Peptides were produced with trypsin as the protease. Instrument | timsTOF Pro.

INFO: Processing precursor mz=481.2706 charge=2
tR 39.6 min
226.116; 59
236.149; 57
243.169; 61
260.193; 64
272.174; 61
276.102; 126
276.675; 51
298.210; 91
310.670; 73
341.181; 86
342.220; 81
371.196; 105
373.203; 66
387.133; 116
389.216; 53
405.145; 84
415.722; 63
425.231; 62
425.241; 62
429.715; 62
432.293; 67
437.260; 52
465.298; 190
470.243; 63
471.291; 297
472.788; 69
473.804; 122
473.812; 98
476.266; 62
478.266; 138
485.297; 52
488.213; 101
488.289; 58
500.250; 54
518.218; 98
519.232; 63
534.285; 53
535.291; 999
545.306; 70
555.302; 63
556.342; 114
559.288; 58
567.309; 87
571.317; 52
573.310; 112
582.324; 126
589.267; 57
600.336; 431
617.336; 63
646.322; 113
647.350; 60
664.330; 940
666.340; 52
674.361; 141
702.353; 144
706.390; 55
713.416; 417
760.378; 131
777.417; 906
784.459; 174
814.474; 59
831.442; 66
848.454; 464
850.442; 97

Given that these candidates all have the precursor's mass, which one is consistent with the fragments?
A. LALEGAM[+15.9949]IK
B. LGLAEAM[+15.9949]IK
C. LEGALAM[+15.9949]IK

A, LALEGAM[+15.9949]IK.

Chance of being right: 99%
Ion assignments: 243.169 (y2-NH3), 260.193 (y2), 276.102 (int GAM[+15.9949]), 298.210 (b3), 389.216 (y7^2+), 405.145 (int EGAM[+15.9949]), 415.722 (y8-H2O^2+), 471.291 (y5-CH4SO), 478.266 (y4), 535.291 (y5), 600.336 (y6-CH4SO), 646.322 (y6-H2O), 664.330 (y6), 702.353 (b7), 713.416 (y7-CH4SO), 760.378 (y7-NH3), 777.417 (y7), 784.459 (y8-CH4SO), 831.442 (y8-NH3), 848.454 (y8)